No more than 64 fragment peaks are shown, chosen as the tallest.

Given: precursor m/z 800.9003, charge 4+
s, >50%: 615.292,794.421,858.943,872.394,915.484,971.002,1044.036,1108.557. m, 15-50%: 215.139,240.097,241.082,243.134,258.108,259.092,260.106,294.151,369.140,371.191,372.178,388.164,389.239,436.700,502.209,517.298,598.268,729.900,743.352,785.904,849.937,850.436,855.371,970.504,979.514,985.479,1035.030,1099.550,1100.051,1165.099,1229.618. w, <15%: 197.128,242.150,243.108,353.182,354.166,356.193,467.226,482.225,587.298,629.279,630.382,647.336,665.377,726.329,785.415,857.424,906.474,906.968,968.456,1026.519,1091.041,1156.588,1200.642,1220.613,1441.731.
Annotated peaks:
215.139  int(EL-CO)
240.097  int(QE-H2O)
241.082  int(EE-H2O)
242.150  int(IQ)
243.108  int(QN)
243.134  int(EL)
258.108  int(QE)
259.092  int(EE)
260.106  b2
353.182  int(IQE-H2O)
354.166  int(ELE-H2O)
356.193  int(QNI)
371.191  int(IQE)
372.178  int(ELE)
388.164  b3
389.239  y3
502.209  b4
517.298  y4
587.298  a5
598.268  b5-NH3
615.292  b5
630.382  y5
665.377  y11 2+
726.329  b6-NH3
729.900  y12 2+
743.352  b6
785.415  y13-H2O 2+
785.904  y13-NH3 2+
794.421  y13 2+
849.937  y14-H2O 2+
850.436  y14-NH3 2+
855.371  b7-NH3
858.943  y14 2+
872.394  b7
906.474  y15-H2O 2+
906.968  y15-NH3 2+
915.484  y15 2+
968.456  b8-NH3
970.504  y16-H2O 2+
971.002  y16-NH3 2+
979.514  y16 2+
985.479  b8
1035.030  y17-H2O 2+
1044.036  y17 2+
1099.550  y18-H2O 2+
1100.051  y18-NH3 2+
1108.557  y18 2+
1156.588  y19-NH3 2+
1165.099  y19 2+
1220.613  y20-H2O 2+
1229.618  y20 2+
Match: MQQNIQELEEQLEEEESARQKLQLEK - 0.99
Mods: none; Elemental formula: C133H222N38O51S; Monoisotopic mass: 3199.5667 Da; Precursor mass error: +1.7 ppm; Cleavages seen: 17 of 25; Source protein: Myosin-9 (MYH9, P35579); Location: 941-966; Taxon: Homo sapiens; Measured neutral mass: 3199.572 Da; Stretches of unproven order: M1-Q2, E16-K21, L24-K26

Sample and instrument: Biological source: Homo sapiens. The proteins underwent trypsin digestion. Fragment spectra were generated by HCD and measured on Orbitrap Fusion Lumos.